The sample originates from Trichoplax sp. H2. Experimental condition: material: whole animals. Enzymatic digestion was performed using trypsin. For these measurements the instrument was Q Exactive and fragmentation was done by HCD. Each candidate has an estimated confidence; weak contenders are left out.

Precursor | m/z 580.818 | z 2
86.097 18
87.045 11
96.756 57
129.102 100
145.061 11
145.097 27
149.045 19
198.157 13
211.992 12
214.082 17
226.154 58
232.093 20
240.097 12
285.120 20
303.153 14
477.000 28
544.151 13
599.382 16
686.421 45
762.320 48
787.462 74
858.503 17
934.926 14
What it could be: {"SGSAATSPLITR": 0.99}
Modified residues: none | Explained intensity: 36% | Bonds covered: 6 of 11 | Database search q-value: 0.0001 | Source protein: Cubilin (TRIADDRAFT_53561, B3RPJ1) | Protein positions: 866-877 | Order not shown by the fragments: S1-G2, P8-R12
Labelled peaks: {"787.462": "y7", "686.421": "y6", "232.093": "b3", "285.120": "b4-18", "86.097": "immonium L/I", "858.503": "y8", "214.082": "b3-18", "599.382": "y5", "145.061": "b2"}